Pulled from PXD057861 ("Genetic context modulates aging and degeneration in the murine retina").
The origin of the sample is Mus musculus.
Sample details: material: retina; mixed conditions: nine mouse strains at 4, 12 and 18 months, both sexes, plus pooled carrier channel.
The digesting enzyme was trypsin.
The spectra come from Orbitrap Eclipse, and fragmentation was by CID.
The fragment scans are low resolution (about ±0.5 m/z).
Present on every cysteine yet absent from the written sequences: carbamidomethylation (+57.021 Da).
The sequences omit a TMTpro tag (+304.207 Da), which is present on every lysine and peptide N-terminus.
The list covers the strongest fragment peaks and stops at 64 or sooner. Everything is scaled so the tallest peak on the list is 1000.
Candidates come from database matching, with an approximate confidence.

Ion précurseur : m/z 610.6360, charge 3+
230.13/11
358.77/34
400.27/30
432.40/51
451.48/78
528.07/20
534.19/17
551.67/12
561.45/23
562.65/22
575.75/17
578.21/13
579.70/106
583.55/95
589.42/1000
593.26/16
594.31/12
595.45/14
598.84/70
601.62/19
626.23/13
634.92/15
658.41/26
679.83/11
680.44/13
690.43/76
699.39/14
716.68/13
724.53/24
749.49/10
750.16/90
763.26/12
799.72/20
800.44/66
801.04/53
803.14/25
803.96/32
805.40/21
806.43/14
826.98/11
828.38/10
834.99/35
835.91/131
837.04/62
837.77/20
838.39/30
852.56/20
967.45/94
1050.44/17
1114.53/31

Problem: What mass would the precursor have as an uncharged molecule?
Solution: The calculation (m/z − 1.00728) × 3 returns 1828.886 Da.

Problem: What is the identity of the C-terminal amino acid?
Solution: Residue: lysine (K).

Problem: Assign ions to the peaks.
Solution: 451.48: y1, 579.70: y2, 358.77: y3^2, 432.40: y4^2, 724.53: b3, 852.56: b4, 967.45: b5, 1114.53: b6, 561.45: y2-H2O

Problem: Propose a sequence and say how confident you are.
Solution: QCMQDM[Oxidation]HQK, 99%

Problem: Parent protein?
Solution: Phosducin (Pdc, Q9QW08), residues 94 to 102.

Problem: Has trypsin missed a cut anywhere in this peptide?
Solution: It has none.